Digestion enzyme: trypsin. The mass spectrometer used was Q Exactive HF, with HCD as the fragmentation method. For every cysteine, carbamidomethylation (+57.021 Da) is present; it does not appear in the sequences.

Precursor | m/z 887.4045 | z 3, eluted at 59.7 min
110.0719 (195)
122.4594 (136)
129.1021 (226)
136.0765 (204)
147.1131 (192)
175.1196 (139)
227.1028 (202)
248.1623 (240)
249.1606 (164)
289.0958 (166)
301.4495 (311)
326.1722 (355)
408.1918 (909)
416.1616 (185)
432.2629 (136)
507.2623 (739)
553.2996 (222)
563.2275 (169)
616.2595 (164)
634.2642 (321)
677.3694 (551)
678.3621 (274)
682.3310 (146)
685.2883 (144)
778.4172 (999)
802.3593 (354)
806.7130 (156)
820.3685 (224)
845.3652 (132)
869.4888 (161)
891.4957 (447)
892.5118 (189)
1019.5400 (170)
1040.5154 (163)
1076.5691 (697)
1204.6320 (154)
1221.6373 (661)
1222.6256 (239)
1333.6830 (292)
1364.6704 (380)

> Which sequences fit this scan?
1. TGPCFASVSNQM(ox)CQGQLTGIVCTK | firm, 99%

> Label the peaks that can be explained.
147.1131 [y1 +K], 248.1623 [y2 +T], 408.1918 [y3 +C], 507.2623 [y4 +V], 677.3694 [y6 +GI], 778.4172 [y7 +T], 891.4957 [y8 +L], 1019.5400 [y9 +Q], 1076.5691 [y10 +G], 1204.6320 [y11 +Q], 1364.6704 [y12 +C], 416.1616 [b4], 563.2275 [b5 +F], 634.2642 [b6 +A], 820.3685 [b8 +SV], 129.1021 [y1-H2O], 616.2595 [b6-H2O], 802.3593 [b8-H2O], 289.0958 [internal-CQ]

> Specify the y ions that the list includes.
y1, y2, y3, y4, y6, y7, y8, y9, y10, y11 and y12.

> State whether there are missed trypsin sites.
Missed sites: 0.